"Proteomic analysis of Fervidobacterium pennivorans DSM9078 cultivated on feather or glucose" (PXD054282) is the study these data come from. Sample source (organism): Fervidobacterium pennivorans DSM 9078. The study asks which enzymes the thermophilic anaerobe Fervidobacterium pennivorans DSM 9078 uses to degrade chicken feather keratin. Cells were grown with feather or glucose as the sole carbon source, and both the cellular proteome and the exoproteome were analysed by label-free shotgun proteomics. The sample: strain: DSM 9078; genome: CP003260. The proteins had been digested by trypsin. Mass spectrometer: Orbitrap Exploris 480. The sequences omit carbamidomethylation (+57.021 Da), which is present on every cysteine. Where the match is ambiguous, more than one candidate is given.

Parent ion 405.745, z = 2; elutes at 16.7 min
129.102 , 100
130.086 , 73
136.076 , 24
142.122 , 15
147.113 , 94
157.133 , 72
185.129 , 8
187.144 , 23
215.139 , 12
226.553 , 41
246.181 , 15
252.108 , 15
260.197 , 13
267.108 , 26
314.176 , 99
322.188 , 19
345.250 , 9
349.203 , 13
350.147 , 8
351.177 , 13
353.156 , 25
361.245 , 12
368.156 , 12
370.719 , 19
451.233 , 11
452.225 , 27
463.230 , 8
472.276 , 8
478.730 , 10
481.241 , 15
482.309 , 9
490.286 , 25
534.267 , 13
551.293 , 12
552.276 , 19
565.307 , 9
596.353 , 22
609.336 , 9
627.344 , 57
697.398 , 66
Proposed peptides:
* ITNHVVK (secure)
Molecular formula: C36H63N11O10
Calculated mass: 809.4759 Da
Share of listed intensity explained: 47%
Cleavages seen: 6 of 6
Protein match: Thioredoxin reductase (Ferpe_1185, H9UCN5)
Species: Fervidobacterium pennivorans
Measured neutral mass: 809.475 Da
Cleavage: one end was not made by the enzyme
Marked peaks: y1 at 147.113, y2 at 246.181, y3 at 345.250, y4 at 482.309, y5 at 596.353, y6 at 697.398, y6(2+) at 349.203, b2 at 215.139, b5 at 565.307, y1-H2O at 129.102, y1-NH3 at 130.086, a2 at 187.144, int(NHV) at 351.177, int(TNH) at 353.156, int(TNHV) at 452.225